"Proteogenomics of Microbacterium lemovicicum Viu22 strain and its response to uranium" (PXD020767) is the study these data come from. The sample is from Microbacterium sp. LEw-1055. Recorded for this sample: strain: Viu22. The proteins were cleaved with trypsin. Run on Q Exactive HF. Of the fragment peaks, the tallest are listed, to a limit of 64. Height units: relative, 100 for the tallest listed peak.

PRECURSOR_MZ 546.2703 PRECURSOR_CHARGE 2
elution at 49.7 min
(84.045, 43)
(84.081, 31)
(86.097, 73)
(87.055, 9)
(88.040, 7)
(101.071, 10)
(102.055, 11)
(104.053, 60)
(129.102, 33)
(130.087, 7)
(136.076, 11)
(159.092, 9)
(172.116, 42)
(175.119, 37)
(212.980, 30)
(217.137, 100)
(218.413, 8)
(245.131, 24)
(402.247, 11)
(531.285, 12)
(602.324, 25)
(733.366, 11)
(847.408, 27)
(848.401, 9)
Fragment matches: 86.097 = immonium L/I, 87.055 = immonium N, 88.040 = immonium D, 104.053 = immonium M, 175.119 = y1, 217.137 = a2, 245.131 = b2, 531.285 = y5, 602.324 = y6, 733.366 = y7, 847.408 = y8
Match: MLNMADGLAR - 99%
Modifications: none
Calculated mass: 1090.5263 Da